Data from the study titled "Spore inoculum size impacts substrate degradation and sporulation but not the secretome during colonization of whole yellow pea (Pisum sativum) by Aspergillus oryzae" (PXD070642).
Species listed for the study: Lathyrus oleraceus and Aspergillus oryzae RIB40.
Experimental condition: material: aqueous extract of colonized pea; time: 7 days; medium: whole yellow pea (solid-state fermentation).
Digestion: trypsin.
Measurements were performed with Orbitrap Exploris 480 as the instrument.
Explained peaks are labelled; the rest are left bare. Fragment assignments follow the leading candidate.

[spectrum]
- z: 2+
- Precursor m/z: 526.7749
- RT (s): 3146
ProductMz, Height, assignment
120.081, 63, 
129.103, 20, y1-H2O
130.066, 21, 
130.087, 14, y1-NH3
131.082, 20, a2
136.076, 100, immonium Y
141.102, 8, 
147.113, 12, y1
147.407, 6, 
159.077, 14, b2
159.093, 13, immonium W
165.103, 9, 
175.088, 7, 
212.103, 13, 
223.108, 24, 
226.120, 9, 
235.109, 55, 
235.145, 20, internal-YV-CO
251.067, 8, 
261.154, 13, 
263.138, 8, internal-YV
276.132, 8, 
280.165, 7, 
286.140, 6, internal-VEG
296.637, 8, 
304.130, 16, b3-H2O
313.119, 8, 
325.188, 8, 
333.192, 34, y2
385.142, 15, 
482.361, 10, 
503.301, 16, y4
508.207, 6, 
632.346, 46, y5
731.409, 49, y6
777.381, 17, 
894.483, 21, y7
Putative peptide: ASYVEGIWK
P(correct): 0.99
Modified residues: none
Theoretical neutral mass: 1051.5338 Da
Error: +1.3 ppm
Intensity explained: 56%
Bonds covered: 6 of 8
Protein match: Superoxide dismutase [Mn], mitochondrial (sodB, Q877B6)
Position in protein: 179-187
Organism: Aspergillus oryzae
Neutral mass: 1051.535 Da